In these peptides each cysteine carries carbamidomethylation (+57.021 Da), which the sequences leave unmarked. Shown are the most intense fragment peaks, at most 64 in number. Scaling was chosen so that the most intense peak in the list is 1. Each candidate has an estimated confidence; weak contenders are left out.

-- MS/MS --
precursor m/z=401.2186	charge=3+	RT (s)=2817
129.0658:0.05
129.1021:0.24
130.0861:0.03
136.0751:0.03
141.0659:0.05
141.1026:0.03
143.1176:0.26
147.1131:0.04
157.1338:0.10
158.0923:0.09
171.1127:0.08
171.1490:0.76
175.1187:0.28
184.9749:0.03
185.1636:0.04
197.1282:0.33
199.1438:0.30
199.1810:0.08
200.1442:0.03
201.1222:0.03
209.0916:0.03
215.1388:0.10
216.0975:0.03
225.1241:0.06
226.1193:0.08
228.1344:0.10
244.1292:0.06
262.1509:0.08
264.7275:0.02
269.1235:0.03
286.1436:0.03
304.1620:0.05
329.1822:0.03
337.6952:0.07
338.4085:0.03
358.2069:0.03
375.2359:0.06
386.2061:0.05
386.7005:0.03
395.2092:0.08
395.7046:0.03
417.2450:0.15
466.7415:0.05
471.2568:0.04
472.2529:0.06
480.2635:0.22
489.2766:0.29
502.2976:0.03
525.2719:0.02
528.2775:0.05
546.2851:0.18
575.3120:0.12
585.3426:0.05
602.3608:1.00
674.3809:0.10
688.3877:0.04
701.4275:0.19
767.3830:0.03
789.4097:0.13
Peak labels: 175.1187 [y_1], 304.1620 [y_2], 417.2450 [y_3], 546.2851 [y_4], 674.3809 [y_5], 337.6952 [y_5^2], 789.4097 [y_6], 395.2092 [y_6^2], 480.2635 [y_8^2], 358.2069 [y_9^3], 158.0923 [y_1-NH3], 528.2775 [y_4-H2O], 329.1822 [y_5-NH3^2], 386.2061 [y_6-H2O^2], 386.7005 [y_6-NH3^2], 471.2568 [y_8-H2O^2], 225.1241 [b_2-H2O], 215.1388 [a_2]
Ranked matches:
1. ELGLDKEIER (99%)
Elemental formula: C51H88N14O19 | Calculated mass: 1200.6350 Da | Error: -0.9 ppm | Bond coverage: 8 of 9 | Measured neutral mass: 1200.634 Da | Order not shown by the fragments: G3-L4

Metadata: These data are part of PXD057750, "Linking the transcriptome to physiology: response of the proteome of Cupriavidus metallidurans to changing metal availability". The sample analysed here came from Cupriavidus metallidurans CH34. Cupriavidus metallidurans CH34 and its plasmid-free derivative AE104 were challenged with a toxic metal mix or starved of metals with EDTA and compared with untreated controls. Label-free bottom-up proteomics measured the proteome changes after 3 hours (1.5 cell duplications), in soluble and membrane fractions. Ultrasonication, ultracentrifugation into soluble and membrane fractions, SP3 digestion with trypsin/Lys-C, C18 cleanup; 180 min nanoLC gradient, Orbitrap Exploris 480 with FAIMS, label-free. Sample details: medium: Tris-buffered mineral salt medium with sodium gluconate. The peptides result from digestion with trypsin. Recorded with HCD fragmentation (instrument: Orbitrap Exploris 480).